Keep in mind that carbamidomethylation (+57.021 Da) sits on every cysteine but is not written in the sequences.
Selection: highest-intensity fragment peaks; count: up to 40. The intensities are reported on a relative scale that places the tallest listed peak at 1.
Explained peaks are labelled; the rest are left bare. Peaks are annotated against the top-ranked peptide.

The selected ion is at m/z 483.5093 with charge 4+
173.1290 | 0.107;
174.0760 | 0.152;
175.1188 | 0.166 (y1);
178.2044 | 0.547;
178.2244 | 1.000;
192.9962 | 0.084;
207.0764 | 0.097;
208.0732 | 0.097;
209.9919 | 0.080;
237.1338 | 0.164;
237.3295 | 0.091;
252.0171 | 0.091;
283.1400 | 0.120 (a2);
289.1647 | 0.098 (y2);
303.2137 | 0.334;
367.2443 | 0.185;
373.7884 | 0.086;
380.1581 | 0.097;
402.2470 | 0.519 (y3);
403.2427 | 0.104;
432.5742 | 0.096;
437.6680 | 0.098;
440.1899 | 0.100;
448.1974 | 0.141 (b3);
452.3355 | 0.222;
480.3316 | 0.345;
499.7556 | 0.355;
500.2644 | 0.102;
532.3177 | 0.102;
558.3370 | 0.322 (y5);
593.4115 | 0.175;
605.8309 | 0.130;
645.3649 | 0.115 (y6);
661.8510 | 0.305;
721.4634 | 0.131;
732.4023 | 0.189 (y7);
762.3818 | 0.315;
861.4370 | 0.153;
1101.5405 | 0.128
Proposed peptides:
#1 YFHPK[GG]EALVSSGVLNR (0.90)
Modifications: a diglycine remnant of ubiquitin on K5; Matched intensity: 22%; Protein: Intraflagellar transport protein 52 homolog (IFT52, Q9Y366); Residues: 123-138

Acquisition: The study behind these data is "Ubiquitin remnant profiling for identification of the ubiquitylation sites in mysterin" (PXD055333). Sample from Homo sapiens. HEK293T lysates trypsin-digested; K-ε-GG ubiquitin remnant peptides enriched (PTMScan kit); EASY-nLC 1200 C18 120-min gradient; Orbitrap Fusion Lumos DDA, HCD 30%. Sample conditions: strain: HEK293T; material: cells; genotype: mysterin RING finger mutant (H4014N) overexpression; extract: K-ε-GG ubiquitin remnant peptide enrichment. Protease for the digest: trypsin. These are HCD spectra acquired on Orbitrap Fusion Lumos.